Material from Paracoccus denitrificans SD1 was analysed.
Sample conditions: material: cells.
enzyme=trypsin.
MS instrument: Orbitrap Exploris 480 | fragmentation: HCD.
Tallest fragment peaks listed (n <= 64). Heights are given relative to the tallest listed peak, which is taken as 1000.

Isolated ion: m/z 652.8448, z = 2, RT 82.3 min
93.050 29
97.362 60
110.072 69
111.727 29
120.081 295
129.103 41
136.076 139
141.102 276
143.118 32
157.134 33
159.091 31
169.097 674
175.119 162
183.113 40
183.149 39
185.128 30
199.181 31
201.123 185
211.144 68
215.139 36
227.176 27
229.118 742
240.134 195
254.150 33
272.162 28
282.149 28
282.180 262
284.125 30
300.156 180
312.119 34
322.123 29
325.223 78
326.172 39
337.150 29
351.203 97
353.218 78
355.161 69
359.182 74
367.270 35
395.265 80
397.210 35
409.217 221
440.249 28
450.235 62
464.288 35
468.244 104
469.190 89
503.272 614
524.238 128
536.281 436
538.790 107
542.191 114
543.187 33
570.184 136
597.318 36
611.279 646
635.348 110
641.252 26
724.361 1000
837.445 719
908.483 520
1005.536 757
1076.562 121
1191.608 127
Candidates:
#1 LDAPAILSDFSR | 99%
Modified residues: none
Formula: C58H93N15O19
Theoretical neutral mass: 1303.6772 Da
Precursor mass error: -1.7 ppm
Intensity explained: 78%
Bonds covered: 9 of 11
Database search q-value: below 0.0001
Observed mass: 1303.675 Da
Residues whose order the peaks leave open: S8-D9, F10-S11
Assigned peaks:
120.08: imm. F
141.10: internal AP-CO
157.13: internal AI-CO
169.10: internal AP
175.12: y_1
185.13: internal AI
199.18: internal IL-CO
201.12: a_2
227.18: internal IL
229.12: b_2
240.13: internal APA
272.16: a_3
282.18: internal PAI
284.13: internal DAP
300.16: b_3
353.22: internal APAI
355.16: internal DAPA
395.27: internal PAIL
397.21: b_4
409.22: y_3
440.25: a_5
450.24: b_5-H2O
468.24: b_5
503.27: y_9++
538.79: y_10++
611.28: y_5
724.36: y_6
837.45: y_7
908.48: y_8
1005.54: y_9
1191.61: y_11